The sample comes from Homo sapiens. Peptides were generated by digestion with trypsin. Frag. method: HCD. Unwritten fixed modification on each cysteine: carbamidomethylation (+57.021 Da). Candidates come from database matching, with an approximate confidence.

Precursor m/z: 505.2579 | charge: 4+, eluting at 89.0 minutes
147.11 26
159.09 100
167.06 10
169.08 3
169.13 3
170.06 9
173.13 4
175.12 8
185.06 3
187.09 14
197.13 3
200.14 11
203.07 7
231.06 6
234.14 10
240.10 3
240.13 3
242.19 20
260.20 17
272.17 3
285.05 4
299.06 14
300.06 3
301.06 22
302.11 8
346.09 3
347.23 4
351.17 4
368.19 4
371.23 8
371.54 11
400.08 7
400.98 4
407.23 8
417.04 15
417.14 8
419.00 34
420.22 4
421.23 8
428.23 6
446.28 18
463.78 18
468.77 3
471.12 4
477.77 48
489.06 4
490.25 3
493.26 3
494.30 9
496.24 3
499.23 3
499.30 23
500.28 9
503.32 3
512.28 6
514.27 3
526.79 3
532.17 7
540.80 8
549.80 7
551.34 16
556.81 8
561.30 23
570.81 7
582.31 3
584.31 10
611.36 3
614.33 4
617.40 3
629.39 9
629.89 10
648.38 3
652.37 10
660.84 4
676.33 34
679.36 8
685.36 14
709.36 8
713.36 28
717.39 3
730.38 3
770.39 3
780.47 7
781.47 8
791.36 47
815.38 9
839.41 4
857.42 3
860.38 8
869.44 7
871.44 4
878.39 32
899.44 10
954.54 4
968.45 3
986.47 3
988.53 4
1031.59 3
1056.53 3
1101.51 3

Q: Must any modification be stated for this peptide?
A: No reportable modification.

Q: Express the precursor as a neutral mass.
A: 2017.002 Da, where the mass equals 4 times (m/z − 1.00728).

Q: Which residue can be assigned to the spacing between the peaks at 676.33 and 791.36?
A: That is a gap of 115.03, so it matches aspartate (D) (residue mass 115.03).

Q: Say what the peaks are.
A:
147.11: y1 +K
260.20: y2 +L
446.28: y3 +W
561.30: y4 +D
676.33: y5 +D
791.36: y6 +D
878.39: y7 +S
242.19: b2 +IK
371.23: b3 +E
428.23: b8²⁺
954.54: b9 +V
477.77: b9²⁺
570.81: b10²⁺ +W
614.33: b11²⁺ +S
860.38: y7-H2O
815.38: y14-H2O²⁺
468.77: b9-H2O²⁺
169.13: internal PV-CO
185.06: internal SD-H2O
197.13: internal PV
203.07: internal SD
231.06: internal DD
302.11: internal DW
346.09: internal DDD
417.14: internal DDW
532.17: internal DDDW
159.09: W immonium

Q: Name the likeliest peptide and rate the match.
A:
1. IKEGSSRPVWSDDDWLK - 0.99

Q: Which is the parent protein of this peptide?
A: Peptidyl-prolyl cis-trans isomerase E (PPIE, Q9UNP9), residues 87 to 103.